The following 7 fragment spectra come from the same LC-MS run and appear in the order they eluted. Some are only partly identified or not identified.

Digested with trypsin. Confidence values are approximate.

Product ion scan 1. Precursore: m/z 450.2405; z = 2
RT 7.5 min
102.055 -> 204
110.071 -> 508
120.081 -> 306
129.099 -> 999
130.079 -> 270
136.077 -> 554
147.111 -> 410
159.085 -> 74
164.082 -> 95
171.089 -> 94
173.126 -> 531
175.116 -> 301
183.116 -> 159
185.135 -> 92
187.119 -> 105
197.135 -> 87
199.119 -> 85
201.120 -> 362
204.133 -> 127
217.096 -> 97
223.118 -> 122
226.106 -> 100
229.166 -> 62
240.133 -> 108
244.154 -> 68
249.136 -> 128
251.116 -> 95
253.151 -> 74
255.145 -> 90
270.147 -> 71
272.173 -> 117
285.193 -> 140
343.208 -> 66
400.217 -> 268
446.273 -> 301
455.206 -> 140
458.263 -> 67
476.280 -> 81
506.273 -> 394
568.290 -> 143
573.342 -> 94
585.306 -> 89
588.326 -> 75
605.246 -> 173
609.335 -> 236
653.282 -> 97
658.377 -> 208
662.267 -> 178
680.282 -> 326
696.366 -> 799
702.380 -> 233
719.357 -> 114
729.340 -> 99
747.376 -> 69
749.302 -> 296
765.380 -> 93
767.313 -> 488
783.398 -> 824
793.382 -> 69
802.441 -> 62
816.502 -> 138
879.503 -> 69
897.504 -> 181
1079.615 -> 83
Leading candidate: (+26.02)-HYGALQGK (confidence 70%)
Fragment assignments: {"147.111": "y1", "204.133": "y2", "573.342": "y6", "164.082": "b1", "455.206": "b4", "568.290": "b5", "110.071": "imm(H)", "136.077": "imm(Y)"}

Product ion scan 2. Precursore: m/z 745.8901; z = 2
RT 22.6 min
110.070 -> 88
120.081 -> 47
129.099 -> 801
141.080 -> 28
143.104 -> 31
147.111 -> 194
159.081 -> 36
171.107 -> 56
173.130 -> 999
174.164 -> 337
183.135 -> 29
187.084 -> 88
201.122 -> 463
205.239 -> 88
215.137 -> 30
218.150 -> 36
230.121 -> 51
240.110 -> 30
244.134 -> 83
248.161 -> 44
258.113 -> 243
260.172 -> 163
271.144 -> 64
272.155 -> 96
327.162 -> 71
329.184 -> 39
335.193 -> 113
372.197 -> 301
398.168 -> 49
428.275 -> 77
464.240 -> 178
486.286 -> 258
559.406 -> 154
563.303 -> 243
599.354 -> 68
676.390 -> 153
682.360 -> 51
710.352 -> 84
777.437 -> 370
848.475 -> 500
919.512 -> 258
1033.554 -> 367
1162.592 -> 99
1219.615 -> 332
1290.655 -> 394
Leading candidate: SIAGENAATIVQ(+0.98)STK (confidence 99%)
Mods: deamidation on Q12 | Elemental formula: C62H107N17O25 | Explained intensity: 58%
Fragment assignments: {"147.111": "y1", "248.161": "y2", "335.193": "y3", "464.240": "y4", "563.303": "y5", "676.390": "y6", "777.437": "y7", "848.475": "y8", "919.512": "y9", "1033.554": "y10", "1162.592": "y11", "1219.615": "y12", "1290.655": "y13", "201.122": "b2", "329.184": "b4", "173.130": "a2", "215.137": "internal TI"}

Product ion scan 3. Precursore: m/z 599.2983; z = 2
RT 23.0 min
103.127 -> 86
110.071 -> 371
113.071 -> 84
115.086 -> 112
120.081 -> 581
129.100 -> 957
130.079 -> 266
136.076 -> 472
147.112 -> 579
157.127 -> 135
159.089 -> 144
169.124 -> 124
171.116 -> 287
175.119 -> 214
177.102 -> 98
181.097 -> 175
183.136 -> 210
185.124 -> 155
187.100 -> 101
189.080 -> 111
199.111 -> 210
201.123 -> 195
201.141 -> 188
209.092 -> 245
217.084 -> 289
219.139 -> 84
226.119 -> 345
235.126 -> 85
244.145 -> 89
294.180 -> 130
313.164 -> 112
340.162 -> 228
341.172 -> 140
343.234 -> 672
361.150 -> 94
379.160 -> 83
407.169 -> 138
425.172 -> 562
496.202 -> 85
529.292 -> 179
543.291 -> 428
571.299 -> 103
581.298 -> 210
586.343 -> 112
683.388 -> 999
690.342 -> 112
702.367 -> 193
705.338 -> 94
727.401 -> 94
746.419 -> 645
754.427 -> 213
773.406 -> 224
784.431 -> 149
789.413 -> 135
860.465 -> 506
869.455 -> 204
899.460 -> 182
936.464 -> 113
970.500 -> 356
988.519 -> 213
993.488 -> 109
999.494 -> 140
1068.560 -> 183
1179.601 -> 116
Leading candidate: EPTDAPGWPVK with an M+1 precursor (confidence 90%)
Mods: none | Elemental formula: C55H81N13O17 | Explained intensity: 29%
Fragment assignments: {"147.112": "y1", "343.234": "y3", "683.388": "y6", "754.427": "y7", "869.455": "y8", "970.500": "y9", "209.092": "b2-H2O", "425.172": "b4-H2O", "496.202": "b5-H2O", "199.111": "a2", "226.119": "internal APG"}

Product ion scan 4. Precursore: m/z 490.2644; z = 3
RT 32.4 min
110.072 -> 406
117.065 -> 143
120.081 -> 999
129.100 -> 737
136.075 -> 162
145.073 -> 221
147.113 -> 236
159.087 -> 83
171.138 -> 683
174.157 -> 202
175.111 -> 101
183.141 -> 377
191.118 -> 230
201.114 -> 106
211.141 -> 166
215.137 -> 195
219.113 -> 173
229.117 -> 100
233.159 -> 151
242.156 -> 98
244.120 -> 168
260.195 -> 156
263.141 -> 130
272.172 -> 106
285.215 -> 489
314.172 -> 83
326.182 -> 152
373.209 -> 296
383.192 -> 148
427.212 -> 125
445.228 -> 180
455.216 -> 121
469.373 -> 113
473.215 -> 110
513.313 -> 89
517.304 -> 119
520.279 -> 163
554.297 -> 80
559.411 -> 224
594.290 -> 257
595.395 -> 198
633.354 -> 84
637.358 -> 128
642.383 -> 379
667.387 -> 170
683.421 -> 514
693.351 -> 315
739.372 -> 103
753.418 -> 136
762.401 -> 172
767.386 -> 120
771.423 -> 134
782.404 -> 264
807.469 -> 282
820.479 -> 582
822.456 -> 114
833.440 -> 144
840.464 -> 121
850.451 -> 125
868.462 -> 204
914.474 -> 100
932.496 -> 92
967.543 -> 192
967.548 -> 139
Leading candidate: SGNEIFHGLIQPR with an M+1 precursor (confidence 65%)
Fragment assignments: {"272.172": "y2", "513.313": "y4", "683.421": "y6", "820.479": "y7", "967.548": "y8", "117.065": "a2", "110.072": "imm(H)", "120.081": "imm(F)"}

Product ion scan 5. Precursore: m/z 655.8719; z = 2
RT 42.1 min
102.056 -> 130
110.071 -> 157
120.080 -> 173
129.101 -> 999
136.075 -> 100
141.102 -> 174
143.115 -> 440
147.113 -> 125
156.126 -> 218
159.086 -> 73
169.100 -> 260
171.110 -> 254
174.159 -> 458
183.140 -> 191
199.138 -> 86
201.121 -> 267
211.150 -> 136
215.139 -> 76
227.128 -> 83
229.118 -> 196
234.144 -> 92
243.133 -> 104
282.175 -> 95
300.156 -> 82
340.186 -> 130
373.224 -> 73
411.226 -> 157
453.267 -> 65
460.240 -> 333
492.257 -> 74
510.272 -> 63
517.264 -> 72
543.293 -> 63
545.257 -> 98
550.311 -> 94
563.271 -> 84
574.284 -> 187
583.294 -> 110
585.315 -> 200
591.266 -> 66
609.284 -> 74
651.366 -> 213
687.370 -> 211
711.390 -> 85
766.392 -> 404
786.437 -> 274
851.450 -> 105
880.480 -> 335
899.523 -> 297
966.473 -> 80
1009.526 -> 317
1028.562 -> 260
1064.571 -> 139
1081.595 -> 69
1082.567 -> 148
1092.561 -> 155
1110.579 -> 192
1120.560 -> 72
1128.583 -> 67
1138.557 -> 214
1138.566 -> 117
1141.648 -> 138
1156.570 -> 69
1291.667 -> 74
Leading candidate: APLEIVLNPESK with an M+1 precursor (confidence 99%)
Mods: none | Elemental formula: C59H100N14O19 | Explained intensity: 34%
Fragment assignments: {"147.113": "y1", "234.144": "y2", "460.240": "y4", "574.284": "y5", "687.370": "y6", "786.437": "y7", "899.523": "y8", "1028.562": "y9", "1141.648": "y10", "169.100": "b2", "411.226": "b4", "129.101": "y1-H2O", "141.102": "a2", "340.186": "internal PLE", "102.056": "imm(E)"}

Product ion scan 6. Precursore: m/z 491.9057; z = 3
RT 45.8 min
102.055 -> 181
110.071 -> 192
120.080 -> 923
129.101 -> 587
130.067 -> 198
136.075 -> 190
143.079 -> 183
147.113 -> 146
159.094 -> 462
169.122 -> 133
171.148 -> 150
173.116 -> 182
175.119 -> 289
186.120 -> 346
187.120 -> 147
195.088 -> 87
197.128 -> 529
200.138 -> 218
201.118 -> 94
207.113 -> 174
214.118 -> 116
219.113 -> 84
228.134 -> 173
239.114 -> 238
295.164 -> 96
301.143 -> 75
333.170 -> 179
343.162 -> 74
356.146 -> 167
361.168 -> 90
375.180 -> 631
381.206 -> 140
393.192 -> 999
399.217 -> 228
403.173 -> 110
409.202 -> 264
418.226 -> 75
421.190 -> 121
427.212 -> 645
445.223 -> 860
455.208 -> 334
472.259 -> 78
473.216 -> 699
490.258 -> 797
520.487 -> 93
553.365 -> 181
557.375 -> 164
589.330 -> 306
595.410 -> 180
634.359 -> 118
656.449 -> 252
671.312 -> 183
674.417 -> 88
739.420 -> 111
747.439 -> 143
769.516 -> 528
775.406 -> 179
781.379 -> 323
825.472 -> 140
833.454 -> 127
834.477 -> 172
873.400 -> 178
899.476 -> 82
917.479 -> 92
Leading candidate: NLDPEEWVVSER with an M+1 precursor (confidence 99%)
Mods: none | Elemental formula: C64H97N17O23 | Explained intensity: 19%
Fragment assignments: {"175.119": "y1", "490.258": "y4", "589.330": "y5", "295.164": "y5^2", "775.406": "y6", "228.134": "b2", "343.162": "b3", "472.259": "y4-H2O", "671.312": "y11-NH3^2", "200.138": "a2", "102.055": "imm(E)", "159.094": "imm(W)"}

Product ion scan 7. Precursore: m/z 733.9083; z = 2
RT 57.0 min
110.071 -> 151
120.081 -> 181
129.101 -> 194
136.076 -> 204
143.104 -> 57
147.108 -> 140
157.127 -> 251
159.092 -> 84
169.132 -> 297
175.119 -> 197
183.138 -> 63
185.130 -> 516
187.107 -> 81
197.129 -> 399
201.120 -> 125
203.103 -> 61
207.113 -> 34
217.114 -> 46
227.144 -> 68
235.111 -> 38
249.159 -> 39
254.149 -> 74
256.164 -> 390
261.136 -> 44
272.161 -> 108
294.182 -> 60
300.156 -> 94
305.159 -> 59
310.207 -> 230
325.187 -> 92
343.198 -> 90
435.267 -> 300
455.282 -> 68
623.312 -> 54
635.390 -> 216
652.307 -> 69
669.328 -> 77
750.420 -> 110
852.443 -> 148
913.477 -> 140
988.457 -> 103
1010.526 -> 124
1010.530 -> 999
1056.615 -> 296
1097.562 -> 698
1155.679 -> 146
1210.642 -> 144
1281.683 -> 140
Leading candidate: LAALSPYDYLIAR with an M+1 precursor (confidence 99%)
Mods: none | Elemental formula: C69H108N16O19 | Explained intensity: 49%
Fragment assignments: {"175.119": "y1", "635.390": "y5", "750.420": "y6", "913.477": "y7", "1010.530": "y8", "1097.562": "y9", "1210.642": "y10", "1281.683": "y11", "185.130": "b2", "256.164": "b3", "254.149": "internal ALS-H2O", "272.161": "internal ALS", "343.198": "internal AALS", "136.076": "imm(Y)"}